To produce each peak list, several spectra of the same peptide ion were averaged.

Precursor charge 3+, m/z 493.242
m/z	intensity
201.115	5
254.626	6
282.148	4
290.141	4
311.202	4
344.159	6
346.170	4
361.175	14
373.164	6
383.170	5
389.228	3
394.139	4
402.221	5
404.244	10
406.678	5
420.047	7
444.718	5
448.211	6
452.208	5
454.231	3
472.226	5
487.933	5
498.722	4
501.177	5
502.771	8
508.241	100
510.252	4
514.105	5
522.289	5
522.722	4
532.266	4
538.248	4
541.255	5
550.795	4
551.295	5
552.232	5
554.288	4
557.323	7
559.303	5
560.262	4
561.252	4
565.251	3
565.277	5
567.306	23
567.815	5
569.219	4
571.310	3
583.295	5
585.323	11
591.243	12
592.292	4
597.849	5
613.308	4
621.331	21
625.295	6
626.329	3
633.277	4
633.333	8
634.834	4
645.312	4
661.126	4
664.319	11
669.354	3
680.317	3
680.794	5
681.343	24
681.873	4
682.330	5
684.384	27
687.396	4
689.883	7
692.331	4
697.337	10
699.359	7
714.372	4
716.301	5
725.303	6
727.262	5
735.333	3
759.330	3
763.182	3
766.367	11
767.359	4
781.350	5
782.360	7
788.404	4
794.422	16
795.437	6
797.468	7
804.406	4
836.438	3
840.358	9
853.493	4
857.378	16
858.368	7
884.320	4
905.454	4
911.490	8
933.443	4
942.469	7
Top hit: DLKPENC(+57.02)LFADR (prob. 0.99)
Monoisotopic mass: 1476.7031 Da; Backbone bonds with an ion: 8 of 11; Residues whose order the peaks leave open: D1-L2, P4-E5, D11-R12
Peak labels: 290.141 is y2, 361.175 is y3, 508.241 is y4, 254.626 is y4^2+, 621.331 is y5, 781.350 is y6, 448.211 is y7^2+, 561.252 is y9^2+, 625.295 is y10^2+, 583.295 is b5, 697.337 is b6, 857.378 is b7, 344.159 is y3-NH3, 552.232 is y9-H2O^2+, 565.277 is b5-H2O, 680.317 is b6-NH3, 840.358 is b7-NH3, 201.115 is a2, 669.354 is a6, 858.368 is b7 M+1

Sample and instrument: Derived from Zea mays. Fragmentation: CID.